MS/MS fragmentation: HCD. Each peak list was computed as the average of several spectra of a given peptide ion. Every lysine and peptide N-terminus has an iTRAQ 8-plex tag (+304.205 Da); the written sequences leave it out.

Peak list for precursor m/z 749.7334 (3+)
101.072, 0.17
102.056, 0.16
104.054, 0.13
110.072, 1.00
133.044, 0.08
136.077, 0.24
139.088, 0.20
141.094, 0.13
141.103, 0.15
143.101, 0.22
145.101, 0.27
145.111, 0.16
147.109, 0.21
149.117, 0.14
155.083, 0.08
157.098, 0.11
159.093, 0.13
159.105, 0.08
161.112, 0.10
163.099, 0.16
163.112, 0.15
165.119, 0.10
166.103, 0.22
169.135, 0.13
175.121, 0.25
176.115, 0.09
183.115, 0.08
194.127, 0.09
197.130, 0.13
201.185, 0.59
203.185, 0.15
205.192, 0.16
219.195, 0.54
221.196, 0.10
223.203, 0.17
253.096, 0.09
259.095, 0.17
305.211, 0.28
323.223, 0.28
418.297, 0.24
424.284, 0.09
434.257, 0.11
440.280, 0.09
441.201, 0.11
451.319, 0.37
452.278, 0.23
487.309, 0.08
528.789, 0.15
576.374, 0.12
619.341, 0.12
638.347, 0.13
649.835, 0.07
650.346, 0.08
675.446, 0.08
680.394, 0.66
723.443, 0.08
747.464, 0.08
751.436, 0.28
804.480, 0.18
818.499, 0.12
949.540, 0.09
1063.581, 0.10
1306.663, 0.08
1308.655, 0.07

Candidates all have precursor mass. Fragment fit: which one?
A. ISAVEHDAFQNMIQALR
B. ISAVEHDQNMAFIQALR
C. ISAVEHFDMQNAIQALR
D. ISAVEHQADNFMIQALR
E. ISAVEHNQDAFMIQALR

The answer is B. For the b and y ions, the match counts are 8 for A, 13 for B, 7 for C, 7 for D and 9 for E.

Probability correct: 0.99
Fragment assignments: {"Imm-Q": 101.072, "Imm-E": 102.056, "Imm-M": 104.054, "Imm-H": 110.072, "y1": 175.121, "intact tag": 305.211, "b1": 418.297, "y4": 487.309, "b7 2+": 528.789, "b3": 576.374, "b9 2+": 649.835, "b9 2+ 13C": 650.346, "b4": 675.446, "y6": 747.464, "b5": 804.480, "y7": 818.499, "y8": 949.540, "y9": 1063.581, "y11": 1306.663}